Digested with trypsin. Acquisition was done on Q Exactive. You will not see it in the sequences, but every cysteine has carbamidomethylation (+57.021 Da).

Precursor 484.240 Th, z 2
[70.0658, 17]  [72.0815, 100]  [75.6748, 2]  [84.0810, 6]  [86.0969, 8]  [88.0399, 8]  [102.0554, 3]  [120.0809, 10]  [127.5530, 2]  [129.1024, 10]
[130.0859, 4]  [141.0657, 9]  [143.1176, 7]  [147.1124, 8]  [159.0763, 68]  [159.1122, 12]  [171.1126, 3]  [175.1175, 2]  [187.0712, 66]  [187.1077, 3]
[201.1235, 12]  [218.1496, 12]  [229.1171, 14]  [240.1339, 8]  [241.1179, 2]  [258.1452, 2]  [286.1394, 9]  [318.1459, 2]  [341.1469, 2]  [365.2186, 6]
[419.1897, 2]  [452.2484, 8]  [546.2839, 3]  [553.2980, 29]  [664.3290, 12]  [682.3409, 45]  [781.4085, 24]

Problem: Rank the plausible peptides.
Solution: DAVETSFAK
How sure: 99%

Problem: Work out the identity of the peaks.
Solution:
m/z 72.0815: Imm-V
m/z 84.0810: Imm-K-NH3
m/z 88.0399: a1
m/z 102.0554: Imm-E
m/z 120.0809: Imm-F
m/z 129.1024: y1-H2O
m/z 130.0859: y1-NH3
m/z 143.1176: int. AV-CO
m/z 147.1124: y1
m/z 159.0763: a2
m/z 171.1126: int. AV
m/z 187.0712: b2
m/z 201.1235: y2-NH3
m/z 218.1496: y2
m/z 229.1171: int. VE
m/z 258.1452: a3
m/z 286.1394: b3
m/z 365.2186: y3
m/z 452.2484: y4
m/z 553.2980: y5
m/z 664.3290: y6-H2O
m/z 682.3409: y6
m/z 781.4085: y7